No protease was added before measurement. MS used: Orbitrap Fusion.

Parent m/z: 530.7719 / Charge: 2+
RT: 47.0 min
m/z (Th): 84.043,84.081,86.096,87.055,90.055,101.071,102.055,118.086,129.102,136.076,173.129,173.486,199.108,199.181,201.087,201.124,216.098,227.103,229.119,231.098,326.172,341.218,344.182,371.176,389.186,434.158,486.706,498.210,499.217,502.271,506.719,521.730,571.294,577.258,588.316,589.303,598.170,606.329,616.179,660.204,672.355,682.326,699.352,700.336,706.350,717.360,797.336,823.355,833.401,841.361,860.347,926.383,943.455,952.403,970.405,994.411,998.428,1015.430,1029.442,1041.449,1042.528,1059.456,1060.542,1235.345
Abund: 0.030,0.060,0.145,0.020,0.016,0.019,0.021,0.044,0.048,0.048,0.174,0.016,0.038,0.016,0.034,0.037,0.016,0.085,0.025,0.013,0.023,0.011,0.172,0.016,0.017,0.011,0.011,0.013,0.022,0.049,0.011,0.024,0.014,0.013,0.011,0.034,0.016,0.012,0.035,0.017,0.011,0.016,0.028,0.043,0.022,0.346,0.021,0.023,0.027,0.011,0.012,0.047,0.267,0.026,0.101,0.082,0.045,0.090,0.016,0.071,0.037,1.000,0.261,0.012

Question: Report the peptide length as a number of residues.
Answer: Its length is 9 residues.

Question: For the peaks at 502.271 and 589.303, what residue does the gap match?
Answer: The observed gap, 87.032, agrees with the residue mass of serine (S), 87.032.

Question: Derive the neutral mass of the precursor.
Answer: Subtract 1.00728 from the m/z and multiply the result by 2: 1059.529 Da.

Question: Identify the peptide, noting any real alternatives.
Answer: KMELSQPEV - 99%

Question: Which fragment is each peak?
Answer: 84.04 [E-H2O immonium], 84.08 [K-NH3 immonium], 86.10 [L/I immonium], 101.07 [Q immonium], 102.06 [E immonium], 118.09 [y1], 229.12 [y2-H2O], 326.17 [y3-H2O], 344.18 [y3], 371.18 [b3-H2O], 389.19 [b3], 502.27 [b4], 571.29 [b5-H2O], 589.30 [b5], 672.36 [y6], 699.35 [b6-H2O], 700.34 [b6-NH3], 717.36 [b6], 943.46 [b8], 1060.54 [prec]

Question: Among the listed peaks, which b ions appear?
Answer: b3, b4, b5, b6 and b8.

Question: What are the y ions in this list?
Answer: y1, y3 and y6.

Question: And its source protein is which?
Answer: Protein mono-ADP-ribosyltransferase PARP4 (PARP4, Q9UKK3), residues 1249 to 1257.